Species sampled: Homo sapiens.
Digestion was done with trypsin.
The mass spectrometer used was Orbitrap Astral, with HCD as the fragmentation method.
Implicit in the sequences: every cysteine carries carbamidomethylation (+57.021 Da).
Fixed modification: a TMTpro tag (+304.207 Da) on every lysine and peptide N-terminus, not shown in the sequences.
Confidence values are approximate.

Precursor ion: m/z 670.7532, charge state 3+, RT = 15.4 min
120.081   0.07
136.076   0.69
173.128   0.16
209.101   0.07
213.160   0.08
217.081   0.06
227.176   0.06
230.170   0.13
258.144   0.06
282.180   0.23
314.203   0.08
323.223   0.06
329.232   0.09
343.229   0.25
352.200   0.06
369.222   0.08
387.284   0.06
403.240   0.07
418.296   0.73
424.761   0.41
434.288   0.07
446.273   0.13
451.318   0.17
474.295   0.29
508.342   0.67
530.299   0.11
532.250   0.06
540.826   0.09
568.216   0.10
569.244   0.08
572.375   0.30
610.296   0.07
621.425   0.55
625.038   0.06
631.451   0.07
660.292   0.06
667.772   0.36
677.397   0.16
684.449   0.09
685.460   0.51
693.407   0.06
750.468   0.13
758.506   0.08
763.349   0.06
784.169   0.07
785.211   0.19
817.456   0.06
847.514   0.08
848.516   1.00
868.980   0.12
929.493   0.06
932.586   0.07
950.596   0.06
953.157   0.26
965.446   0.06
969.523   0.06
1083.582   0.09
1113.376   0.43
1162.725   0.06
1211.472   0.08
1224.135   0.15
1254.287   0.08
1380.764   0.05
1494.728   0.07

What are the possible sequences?
IPGIYVLSLEIGK (prob. 0.99)

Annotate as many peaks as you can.
imm. Y 136.076
int. VL 213.160
b1 418.296
y1-NH3 434.288
y1 451.318
y2 508.342
int. PGIYV 530.299
b3 572.375
y3 621.425
b4 685.460
y4 750.468
b5 848.516
y6-H2O 932.586
y6 950.596
y8 1162.725

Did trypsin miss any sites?
No site was missed.

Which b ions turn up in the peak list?
b1, b3, b4 and b5.

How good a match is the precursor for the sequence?
Computed m/z 670.7547, giving -2.2 ppm error.

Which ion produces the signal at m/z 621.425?
At m/z 621.425: y3, corresponding to the last 3 residues (IGK), charge 1+.